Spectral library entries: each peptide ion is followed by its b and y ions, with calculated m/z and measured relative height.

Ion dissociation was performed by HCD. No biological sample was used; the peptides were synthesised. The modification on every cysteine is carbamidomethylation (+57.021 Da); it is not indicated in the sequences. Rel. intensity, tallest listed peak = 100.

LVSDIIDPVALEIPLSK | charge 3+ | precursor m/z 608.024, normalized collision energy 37
147.113[14] "y1";
213.160[35] "b2";
234.145[13] "y2";
415.219[23] "b4";
444.282[100] "y4";
528.303[25] "b5";
557.366[19] "y5";
686.408[19] "y6";
756.414[24] "b7";
799.492[19] "y7";
870.529[27] "y8";
969.598[13] "y9"

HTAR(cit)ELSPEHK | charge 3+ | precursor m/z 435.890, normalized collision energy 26
147.113[6] "y1";
234.122[5] "b4^2+";
239.114[14] "b2";
255.637[26] "y4^2+";
284.172[25] "y2";
298.643[7] "b5^2+";
299.153[23] "y5^2+";
310.151[5] "b3";
355.185[4] "b6^2+";
355.695[9] "y6^2+";
398.701[6] "b7^2+";
413.214[6] "y3";
420.217[8] "y7^2+";
467.236[11] "b4";
510.267[100] "y4";
534.278[1] "y9^2+";
584.801[2] "y10^2+";
596.279[49] "b5";
597.299[87] "y5";
709.363[6] "b6";
710.383[18] "y6";
796.395[1] "b7";
839.426[6] "y7"

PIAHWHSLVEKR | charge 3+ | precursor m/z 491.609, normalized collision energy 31
175.119[43] "y1";
211.144[26] "b2";
266.166[3] "y4^2+";
282.181[6] "b3";
303.214[36] "y2";
322.708[2] "y5^2+";
366.224[5] "y6^2+";
371.693[14] "b6^2+";
415.209[22] "b7^2+";
419.240[6] "b4";
432.257[13] "y3";
434.754[16] "y7^2+";
471.751[5] "b8^2+";
521.285[4] "b9^2+";
527.793[20] "y8^2+";
531.325[27] "y4";
585.806[4] "b10^2+";
596.323[34] "y9^2+";
605.319[9] "b5";
631.841[100] "y10^2+";
644.409[23] "y5";
649.854[2] "b11^2+";
688.383[46] "y11^2+";
731.441[58] "y6";
742.378[3] "b6";
829.410[2] "b7";
868.500[37] "y7";
942.494[2] "b8";
1054.579[22] "y8"

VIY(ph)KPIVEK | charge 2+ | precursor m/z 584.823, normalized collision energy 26
147.113[13] "y1";
213.160[25] "b2";
276.155[17] "y2";
375.224[25] "y3";
456.189[11] "b3";
478.746[41] "y7^2+";
511.770[3] "b8^2+";
535.288[52] "y8^2+";
584.284[8] "b4";
681.337[4] "b5";
713.456[9] "y6";
794.421[20] "b6";
893.490[17] "b7";
956.485[100] "y7";
1022.532[11] "b8";
1069.569[6] "y8"

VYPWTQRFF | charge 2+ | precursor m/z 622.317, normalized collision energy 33
166.086[3] "y1";
263.139[10] "b2";
313.155[1] "y2";
442.724[2] "y6^2+";
469.256[6] "y3";
491.251[81] "y7^2+";
572.782[5] "y8^2+";
597.314[14] "y4";
698.362[96] "y5";
884.441[66] "y6";
981.494[100] "y7";
1144.557[1] "y8"

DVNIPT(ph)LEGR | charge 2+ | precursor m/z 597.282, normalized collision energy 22
215.103[10] "b2";
232.140[2] "y2";
329.146[63] "b3";
361.183[3] "y3";
376.671[6] "y6^2+";
433.213[2] "y7^2+";
442.230[32] "b4";
474.267[1] "y4";
490.234[8] "y8^2+";
539.768[2] "y9^2+";
752.334[100] "y6";
865.418[8] "y7";
979.461[12] "y8"

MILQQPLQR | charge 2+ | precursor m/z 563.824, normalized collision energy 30
175.119[10] "y1";
245.132[60] "b2";
257.161[4] "y4^2+";
303.178[5] "y2";
358.216[13] "b3";
385.219[6] "y6^2+";
416.262[1] "y3";
441.761[9] "y7^2+";
486.274[6] "b4";
513.314[88] "y4";
614.333[4] "b5";
641.373[62] "y5";
769.432[54] "y6";
882.516[100] "y7";
995.600[8] "y8"

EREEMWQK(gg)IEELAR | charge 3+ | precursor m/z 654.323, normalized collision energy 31
175.119[7] "y1";
246.156[8] "y2";
286.151[2] "b2";
359.240[12] "y3";
365.708[4] "y6^2+";
415.194[2] "b3";
431.182[5] "b6^2+";
486.777[20] "y7^2+";
488.283[21] "y4";
495.211[4] "b7^2+";
544.236[17] "b4";
550.807[6] "y8^2+";
617.325[100] "y5";
643.846[3] "y9^2+";
672.822[7] "b9^2+";
675.277[51] "b5";
730.409[90] "y6";
737.343[2] "b10^2+";
861.356[44] "b6";
972.547[40] "y7";
989.415[50] "b7";
1100.606[5] "y8";
1231.552[3] "b8"

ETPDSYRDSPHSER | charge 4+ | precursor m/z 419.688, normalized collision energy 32
175.119[21] "y1";
231.098[4] "b2";
264.630[15] "y4^2+";
304.162[6] "y2";
313.156[12] "y5^2+";
356.672[8] "y6^2+";
382.848[3] "y9^3+";
391.194[53] "y3";
411.858[34] "y10^3+";
414.186[2] "y7^2+";
450.201[66] "y11^3+";
482.552[65] "y12^3+";
492.236[4] "y8^2+";
528.253[25] "y4";
573.768[7] "y9^2+";
617.284[54] "y10^2+";
625.305[11] "y5";
674.797[100] "y11^2+";
712.337[9] "y6";
723.324[3] "y12^2+";
827.364[5] "y7"